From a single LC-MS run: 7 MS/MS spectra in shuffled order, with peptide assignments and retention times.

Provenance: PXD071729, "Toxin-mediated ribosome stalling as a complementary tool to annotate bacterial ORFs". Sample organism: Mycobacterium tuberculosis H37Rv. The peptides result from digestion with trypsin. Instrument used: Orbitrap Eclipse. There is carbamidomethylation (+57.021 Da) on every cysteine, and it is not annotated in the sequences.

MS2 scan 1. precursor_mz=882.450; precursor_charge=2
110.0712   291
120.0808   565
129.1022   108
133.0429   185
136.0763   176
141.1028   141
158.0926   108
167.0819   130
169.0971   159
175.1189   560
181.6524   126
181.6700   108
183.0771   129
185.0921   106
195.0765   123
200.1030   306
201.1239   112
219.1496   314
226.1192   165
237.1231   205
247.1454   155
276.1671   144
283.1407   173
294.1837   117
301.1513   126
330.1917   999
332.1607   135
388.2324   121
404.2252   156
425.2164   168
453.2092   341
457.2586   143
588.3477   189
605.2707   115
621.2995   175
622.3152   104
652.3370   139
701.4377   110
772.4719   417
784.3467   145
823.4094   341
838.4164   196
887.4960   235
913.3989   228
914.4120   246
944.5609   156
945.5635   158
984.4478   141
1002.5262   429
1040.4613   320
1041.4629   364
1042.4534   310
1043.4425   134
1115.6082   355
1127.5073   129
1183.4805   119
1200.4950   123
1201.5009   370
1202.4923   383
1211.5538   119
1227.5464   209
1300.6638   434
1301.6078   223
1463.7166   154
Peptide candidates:
1. AQTYGQLDDALTVAAAR [0.99]
What each peak is:
* 175.1189 = y1
* 388.2324 = y4
* 588.3477 = y6
* 701.4377 = y7
* 772.4719 = y8
* 887.4960 = y9
* 1002.5262 = y10
* 1115.6082 = y11
* 200.1030 = b2
* 301.1513 = b3
* 158.0926 = y1-NH3
* 838.4164 = y16-NH3^2
* 183.0771 = b2-NH3
* 283.1407 = b3-H2O
* 136.0763 = Imm-Y
Probably co-isolated: SDIHPAYEETTVVCGCGNTFQTR (3+), giving y2 276.1671, y3 404.2252, b4 453.2092, b6 621.2995, y7 823.4094, y9 1040.4613, b9 1042.4534, y10 1200.4950
Elution time: 99.2 minutes

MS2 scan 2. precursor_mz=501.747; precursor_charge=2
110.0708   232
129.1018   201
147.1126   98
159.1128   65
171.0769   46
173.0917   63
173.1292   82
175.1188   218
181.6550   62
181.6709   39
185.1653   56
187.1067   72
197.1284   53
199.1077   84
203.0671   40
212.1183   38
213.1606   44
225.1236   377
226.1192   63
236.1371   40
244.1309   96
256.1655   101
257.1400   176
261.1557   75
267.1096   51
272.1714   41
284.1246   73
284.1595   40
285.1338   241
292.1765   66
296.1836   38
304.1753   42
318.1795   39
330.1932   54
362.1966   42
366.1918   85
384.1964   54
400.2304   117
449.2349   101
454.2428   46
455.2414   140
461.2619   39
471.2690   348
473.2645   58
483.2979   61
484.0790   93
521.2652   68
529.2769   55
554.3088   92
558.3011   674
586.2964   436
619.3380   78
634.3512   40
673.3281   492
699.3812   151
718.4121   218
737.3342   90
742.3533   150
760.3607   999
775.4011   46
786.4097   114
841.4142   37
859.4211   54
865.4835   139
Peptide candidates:
1. (ac)-TVSDSPAQR [0.99]
What each peak is:
* 175.1188 = y1
* 471.2690 = y4
* 236.1371 = y4^2
* 558.3011 = y5
* 673.3281 = y6
* 760.3607 = y7
* 859.4211 = y8
* 454.2428 = y4-NH3
* 742.3533 = y7-H2O
* 841.4142 = y8-H2O
* 225.1236 = b2-H2O
* 159.1128 = int. VS-CO
* 187.1067 = int. VS
* 203.0671 = int. SD
Probably co-isolated: HFVAVSTNK (2+), giving y1 147.1126, y2 261.1557, b2 285.1338, y4 449.2349, b4 455.2414, b5 554.3088, y6 619.3380, y7 718.4121, y8 865.4835
Elution time: 31.2 minutes

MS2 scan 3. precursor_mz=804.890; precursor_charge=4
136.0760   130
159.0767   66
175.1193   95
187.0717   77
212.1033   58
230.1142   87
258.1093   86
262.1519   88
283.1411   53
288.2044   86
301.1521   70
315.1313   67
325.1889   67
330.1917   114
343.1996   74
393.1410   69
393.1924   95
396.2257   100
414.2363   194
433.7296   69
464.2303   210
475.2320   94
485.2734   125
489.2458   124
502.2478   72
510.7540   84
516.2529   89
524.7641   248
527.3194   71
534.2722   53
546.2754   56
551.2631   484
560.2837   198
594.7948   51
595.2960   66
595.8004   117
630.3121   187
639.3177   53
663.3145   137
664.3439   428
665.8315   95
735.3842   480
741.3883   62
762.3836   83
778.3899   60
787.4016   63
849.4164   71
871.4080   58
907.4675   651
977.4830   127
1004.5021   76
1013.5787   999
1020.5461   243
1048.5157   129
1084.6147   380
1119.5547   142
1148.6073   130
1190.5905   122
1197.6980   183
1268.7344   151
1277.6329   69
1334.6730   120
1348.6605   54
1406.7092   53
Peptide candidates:
1. VNEALHNAQAAASAYNDAAGEQLTAALSAMSR [0.99]
What each peak is:
* 175.1193 = y1
* 262.1519 = y2
* 393.1924 = y3
* 464.2303 = y4
* 551.2631 = y5
* 735.3842 = y7
* 907.4675 = y9
* 1020.5461 = y10
* 1148.6073 = y11
* 1334.6730 = y13
* 664.3439 = b6
* 778.3899 = b7
* 849.4164 = b8
* 977.4830 = b9
* 489.2458 = b9^2
* 1048.5157 = b10
* 524.7641 = b10^2
* 1119.5547 = b11
* 560.2837 = b11^2
* 1190.5905 = b12
* 595.8004 = b12^2
* 1277.6329 = b13
* 639.3177 = b13^2
* 1348.6605 = b14
* 516.2529 = b10-NH3^2
* 630.3121 = b13-H2O^2
* 665.8315 = b14-H2O^2
* 159.0767 = int. AS
* 187.0717 = int. DA
* 212.1033 = int. AAS-H2O
* 230.1142 = int. AAS
* 258.1093 = int. EQ
* 301.1521 = int. AAAS
* 315.1313 = int. NEA
* 325.1889 = int. QLT-H2O
* 343.1996 = int. QLT
* 393.1410 = int. YND
* 414.2363 = int. QLTA
* 136.0760 = Imm-Y
Elution time: 129.7 minutes

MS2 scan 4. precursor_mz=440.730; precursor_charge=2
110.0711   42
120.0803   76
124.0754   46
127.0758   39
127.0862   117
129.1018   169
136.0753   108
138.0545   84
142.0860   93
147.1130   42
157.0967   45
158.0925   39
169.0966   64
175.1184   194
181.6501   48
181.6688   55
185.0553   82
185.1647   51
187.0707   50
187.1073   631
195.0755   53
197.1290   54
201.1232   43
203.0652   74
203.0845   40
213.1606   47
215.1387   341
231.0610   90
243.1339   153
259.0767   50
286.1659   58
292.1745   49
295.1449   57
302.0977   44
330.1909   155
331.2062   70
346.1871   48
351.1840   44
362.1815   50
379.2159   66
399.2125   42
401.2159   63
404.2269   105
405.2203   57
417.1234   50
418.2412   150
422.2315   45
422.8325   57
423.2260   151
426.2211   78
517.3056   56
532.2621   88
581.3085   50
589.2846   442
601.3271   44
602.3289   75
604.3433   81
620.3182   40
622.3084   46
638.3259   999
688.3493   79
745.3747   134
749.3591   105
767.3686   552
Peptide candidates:
1. IEGYSGVR [0.99]
What each peak is:
* 175.1184 = y1
* 331.2062 = y3
* 418.2412 = y4
* 581.3085 = y5
* 638.3259 = y6
* 767.3686 = y7
* 243.1339 = b2
* 158.0925 = y1-NH3
* 401.2159 = y4-NH3
* 620.3182 = y6-H2O
* 749.3591 = y7-H2O
* 215.1387 = a2
* 136.0753 = Imm-Y
Probably co-isolated: DVDDEGVGGHRY (3+), giving y4 532.2621, y5 589.2846, y6 688.3493, y7 745.3747
Elution time: 37.8 minutes

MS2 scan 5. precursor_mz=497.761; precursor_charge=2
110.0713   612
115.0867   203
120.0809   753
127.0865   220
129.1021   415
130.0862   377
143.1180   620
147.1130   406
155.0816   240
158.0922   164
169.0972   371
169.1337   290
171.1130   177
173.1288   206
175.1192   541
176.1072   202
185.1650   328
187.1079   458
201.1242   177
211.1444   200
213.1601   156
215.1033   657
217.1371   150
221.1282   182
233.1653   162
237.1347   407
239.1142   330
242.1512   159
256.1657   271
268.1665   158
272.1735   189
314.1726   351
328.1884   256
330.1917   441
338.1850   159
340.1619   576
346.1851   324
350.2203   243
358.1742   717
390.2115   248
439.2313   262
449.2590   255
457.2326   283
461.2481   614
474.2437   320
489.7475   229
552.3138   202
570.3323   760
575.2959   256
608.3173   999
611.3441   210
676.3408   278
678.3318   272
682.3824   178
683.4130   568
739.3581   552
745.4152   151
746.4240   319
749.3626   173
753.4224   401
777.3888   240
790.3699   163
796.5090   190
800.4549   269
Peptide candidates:
1. AALMFAGSAR [0.99]
What each peak is:
* 175.1192 = y1
* 390.2115 = y4
* 461.2481 = y5
* 608.3173 = y6
* 739.3581 = y7
* 256.1657 = b3
* 749.3626 = b8
* 158.0922 = y1-NH3
* 115.0867 = a2
* 120.0809 = Imm-F
Elution time: 95.2 minutes

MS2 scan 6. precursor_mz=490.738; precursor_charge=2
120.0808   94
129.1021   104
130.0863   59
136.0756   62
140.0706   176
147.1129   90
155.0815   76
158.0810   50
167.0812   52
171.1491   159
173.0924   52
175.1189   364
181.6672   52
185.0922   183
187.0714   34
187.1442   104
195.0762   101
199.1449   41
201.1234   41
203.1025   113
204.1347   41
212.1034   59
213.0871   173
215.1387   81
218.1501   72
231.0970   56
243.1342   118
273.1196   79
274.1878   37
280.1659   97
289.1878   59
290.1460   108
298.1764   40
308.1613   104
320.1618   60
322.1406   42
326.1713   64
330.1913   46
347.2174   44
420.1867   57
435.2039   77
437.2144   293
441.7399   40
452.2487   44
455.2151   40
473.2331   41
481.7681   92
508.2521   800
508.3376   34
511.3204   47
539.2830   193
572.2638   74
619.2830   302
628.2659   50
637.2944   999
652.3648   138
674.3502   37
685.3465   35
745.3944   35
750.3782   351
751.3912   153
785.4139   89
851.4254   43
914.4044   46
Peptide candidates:
1. ETIEAFDR [0.99]
What each peak is:
* 175.1189 = y1
* 290.1460 = y2
* 437.2144 = y3
* 508.2521 = y4
* 637.2944 = y5
* 750.3782 = y6
* 851.4254 = y7
* 231.0970 = b2
* 273.1196 = y2-NH3
* 420.1867 = y3-NH3
* 619.2830 = y5-H2O
* 213.0871 = b2-H2O
* 326.1713 = b3-H2O
* 455.2151 = b4-H2O
* 203.1025 = a2
* 187.1442 = int. TI-CO
* 215.1387 = int. TI
* 243.1342 = int. IE
* 120.0808 = Imm-F
Probably co-isolated: QTVLSYAAK (2+), giving y1 147.1129, y2 218.1501, y3 289.1878, y4 452.2487, y5 539.2830, y6 652.3648
Elution time: 78.0 minutes

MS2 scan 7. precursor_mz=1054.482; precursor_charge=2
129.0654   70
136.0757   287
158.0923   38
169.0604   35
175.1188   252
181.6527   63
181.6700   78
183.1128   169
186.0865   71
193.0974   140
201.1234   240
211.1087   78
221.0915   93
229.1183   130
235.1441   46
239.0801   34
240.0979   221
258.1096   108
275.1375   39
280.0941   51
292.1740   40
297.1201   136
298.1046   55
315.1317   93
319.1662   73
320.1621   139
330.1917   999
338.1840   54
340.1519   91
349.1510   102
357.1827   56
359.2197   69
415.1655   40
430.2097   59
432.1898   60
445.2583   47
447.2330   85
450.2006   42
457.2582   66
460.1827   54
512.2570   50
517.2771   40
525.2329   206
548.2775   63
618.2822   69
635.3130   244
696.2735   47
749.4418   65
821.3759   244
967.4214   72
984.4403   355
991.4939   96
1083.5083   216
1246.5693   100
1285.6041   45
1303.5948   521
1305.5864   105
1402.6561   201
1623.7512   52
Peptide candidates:
1. EVEQGYVGYVYGESTSGQR [0.99]
What each peak is:
* 175.1188 = y1
* 447.2330 = y4
* 548.2775 = y5
* 635.3130 = y6
* 821.3759 = y8
* 984.4403 = y9
* 1083.5083 = y10
* 1246.5693 = y11
* 1303.5948 = y12
* 1402.6561 = y13
* 229.1183 = b2
* 158.0923 = y1-NH3
* 430.2097 = y4-NH3
* 618.2822 = y6-NH3
* 967.4214 = y9-NH3
* 211.1087 = b2-H2O
* 340.1519 = b3-H2O
* 525.2329 = b5-H2O
* 201.1234 = a2
* 186.0865 = int. QG
* 193.0974 = int. GY-CO
* 221.0915 = int. GY
* 240.0979 = int. EQ-H2O
* 258.1096 = int. EQ
* 297.1201 = int. EQG-H2O
* 315.1317 = int. EQG
* 320.1621 = int. GYV
* 349.1510 = int. QGY
* 136.0757 = Imm-Y
Elution time: 88.6 minutes